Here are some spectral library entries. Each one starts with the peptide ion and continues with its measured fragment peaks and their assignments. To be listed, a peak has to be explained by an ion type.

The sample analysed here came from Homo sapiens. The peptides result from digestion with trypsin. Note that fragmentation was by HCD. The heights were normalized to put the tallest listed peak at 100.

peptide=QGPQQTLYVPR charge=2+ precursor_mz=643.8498
136.076 9 imm. Y
157.109 2 y1-H2O
158.093 7 a2
168.078 29 b2-H2O
169.062 1 b2-NH3
175.120 37 y1
186.089 2 b2
198.125 1 internal PQ-CO
212.104 2 internal QT-H2O
226.120 54 internal PQ
230.115 1 internal QT
254.163 6 y2-H2O
255.146 27 a3
266.116 11 b3-NH3
272.173 100 y2
283.142 32 b3
354.180 12 internal PQQ
354.218 2 y3-NH3
371.242 40 y3
378.204 3 internal TLY
393.190 11 b4-H2O
394.173 31 b4-NH3
411.202 7 b4
521.250 7 b5-H2O
522.236 10 b5-NH3
534.306 61 y4
623.284 11 b6-NH3
634.846 20 precursor-H2O(2+)
647.391 45 y5
735.381 3 b7-H2O
748.438 90 y6
858.488 10 y7-H2O
859.477 17 y7-NH3
876.497 43 y7
898.445 11 b8-H2O
987.533 8 y8-NH3
997.518 8 b9-H2O
1004.554 8 y8
1101.601 27 y9
Conf.: 99%